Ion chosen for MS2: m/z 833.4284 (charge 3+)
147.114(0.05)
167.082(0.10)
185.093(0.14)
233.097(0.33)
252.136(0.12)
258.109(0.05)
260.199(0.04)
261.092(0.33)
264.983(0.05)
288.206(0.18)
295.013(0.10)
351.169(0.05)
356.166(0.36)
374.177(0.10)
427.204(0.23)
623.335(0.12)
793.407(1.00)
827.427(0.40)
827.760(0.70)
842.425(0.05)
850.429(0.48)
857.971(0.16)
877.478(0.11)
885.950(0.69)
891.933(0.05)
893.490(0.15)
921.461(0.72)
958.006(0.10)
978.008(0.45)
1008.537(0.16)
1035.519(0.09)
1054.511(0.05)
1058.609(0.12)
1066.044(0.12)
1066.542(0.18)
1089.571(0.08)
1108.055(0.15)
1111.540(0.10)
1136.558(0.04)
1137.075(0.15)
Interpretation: (+42.01)-IKEMLAANPQDRPDAFELELR (probable, 90%)
Modifications: acetylation on the N-terminus; Elemental formula: C109H176N30O35S; Intensity explained: 72%; Backbone bonds with an ion: 10 of 20; Source protein: Serine/threonine-protein kinase PDIK1L (PDIK1L, Q8N165); Organism: Homo sapiens; Observed mass: 2497.263 Da; Residues whose order the peaks leave open: I1-K2, E3-M4, P9-D11, P13-D14, A15-E19, L20-R21
Labelled peaks: 288.206 (y2), 877.478 (y7), 1089.571 (y9), 623.335 (y10²⁺), 793.407 (y13²⁺), 850.429 (y14²⁺), 885.950 (y15²⁺), 921.461 (y16²⁺), 978.008 (y17²⁺), 1108.055 (y19²⁺), 827.427 (prec-H2O³⁺), 827.760 (prec-NH3³⁺), 233.097 (EM-CO internal), 261.092 (EM internal), 356.166 (EML-H2O internal), 374.177 (EML internal)

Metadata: Species: Homo sapiens. Method used for fragmentation: HCD.